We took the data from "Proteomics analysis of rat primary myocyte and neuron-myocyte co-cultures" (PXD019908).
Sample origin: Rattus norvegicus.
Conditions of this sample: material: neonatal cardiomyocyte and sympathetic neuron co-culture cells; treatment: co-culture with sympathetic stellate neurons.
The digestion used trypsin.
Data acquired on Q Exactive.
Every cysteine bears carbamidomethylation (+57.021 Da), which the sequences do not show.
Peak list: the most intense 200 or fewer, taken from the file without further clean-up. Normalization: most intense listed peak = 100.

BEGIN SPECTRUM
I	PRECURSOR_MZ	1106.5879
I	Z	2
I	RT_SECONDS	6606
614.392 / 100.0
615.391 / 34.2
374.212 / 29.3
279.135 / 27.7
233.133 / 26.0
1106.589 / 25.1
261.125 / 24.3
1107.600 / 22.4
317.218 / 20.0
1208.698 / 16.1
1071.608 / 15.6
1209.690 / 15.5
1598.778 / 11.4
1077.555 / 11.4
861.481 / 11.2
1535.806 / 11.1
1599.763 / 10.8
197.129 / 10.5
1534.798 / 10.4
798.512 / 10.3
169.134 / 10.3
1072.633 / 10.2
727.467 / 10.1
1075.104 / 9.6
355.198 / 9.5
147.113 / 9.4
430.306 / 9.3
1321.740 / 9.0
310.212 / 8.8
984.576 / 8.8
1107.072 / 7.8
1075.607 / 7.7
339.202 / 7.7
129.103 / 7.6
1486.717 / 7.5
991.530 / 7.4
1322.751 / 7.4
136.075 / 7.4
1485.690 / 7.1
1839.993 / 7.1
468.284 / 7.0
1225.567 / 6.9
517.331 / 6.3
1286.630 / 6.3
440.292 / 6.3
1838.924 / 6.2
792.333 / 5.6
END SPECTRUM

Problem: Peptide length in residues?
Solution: 20 residues in total.

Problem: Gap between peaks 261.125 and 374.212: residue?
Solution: The two peaks differ by 113.087; this matches leucine or isoleucine (L/I), residue mass 113.084.

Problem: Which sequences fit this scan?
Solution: M[Oxidation]LISSEDVLHSWAIPSLGLK [firm]

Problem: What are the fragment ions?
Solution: 614.392 [y6], 615.391 [y6 13C], 374.212 [b3], 233.133 [a2], 261.125 [b2], 317.218 [y3], 1208.698 [y11], 1071.608 [y10], 1598.778 [b14], 1077.555 [b10-CH4SO], 197.129 [b2-CH4SO], 798.512 [y8], 727.467 [y7], 355.198 [PSLG internal], 147.113 [y1], 430.306 [y4], 1321.740 [y12], 310.212 [b3-CH4SO], 984.576 [y9], 129.103 [y1-H2O], 1322.751 [y12 13C], 1485.690 [b13], 517.331 [y5], 1838.924 [y17], 792.333 [b7]

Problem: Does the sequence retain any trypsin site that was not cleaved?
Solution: Count: 0.

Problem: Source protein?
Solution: Cytochrome c oxidase subunit 2 (Mt-co2, Q5UAJ6), residues 152 to 171.

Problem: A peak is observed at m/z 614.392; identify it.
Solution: That peak, m/z 614.392, is y6: the last 6 residues (PSLGLK), charge 1+.